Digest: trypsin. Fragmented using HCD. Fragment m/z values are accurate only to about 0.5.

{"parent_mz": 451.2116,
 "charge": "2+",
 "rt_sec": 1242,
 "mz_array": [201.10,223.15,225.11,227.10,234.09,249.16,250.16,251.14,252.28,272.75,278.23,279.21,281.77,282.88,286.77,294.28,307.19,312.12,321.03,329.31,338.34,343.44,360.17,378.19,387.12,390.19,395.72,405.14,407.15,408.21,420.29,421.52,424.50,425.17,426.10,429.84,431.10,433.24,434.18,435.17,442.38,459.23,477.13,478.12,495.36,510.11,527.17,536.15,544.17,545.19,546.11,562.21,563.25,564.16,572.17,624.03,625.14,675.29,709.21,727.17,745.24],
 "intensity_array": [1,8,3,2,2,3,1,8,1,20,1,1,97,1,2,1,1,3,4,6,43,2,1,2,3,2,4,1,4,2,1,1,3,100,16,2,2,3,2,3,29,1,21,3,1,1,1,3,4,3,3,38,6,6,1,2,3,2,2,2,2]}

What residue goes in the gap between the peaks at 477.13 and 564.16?
Measured gap 87.03 versus residue mass 87.03: a match to serine (S).

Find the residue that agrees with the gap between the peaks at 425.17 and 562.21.
The spacing of 137.04 matches histidine (H), whose residue mass is 137.06.

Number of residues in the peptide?
It contains 7 residues.

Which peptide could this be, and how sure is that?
{"(-17.03)-QDIHSYR": "high"}

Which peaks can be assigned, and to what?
{"b2+": 227.10, "y4-H2O++": 272.75, "y4++": 281.77, "a3+": 312.12, "y2-NH3+": 321.03, "y5++": 338.34, "y6++": 395.72, "y3-H2O+": 407.15, "y3+": 425.17, "y3+ isotope": 426.10, "p-H2O++": 442.38, "b4+": 477.13, "b4+ isotope": 478.12, "a5+": 536.15, "y4-H2O+": 544.17, "b5-H2O+": 546.11, "y4+": 562.21, "y4+ isotope": 563.25, "b5+": 564.16, "b6-H2O+": 709.21}

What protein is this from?
Threonine--tRNA ligase 1 (thrS, P18255), residues 347 to 353.

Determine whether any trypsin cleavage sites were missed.
No, none.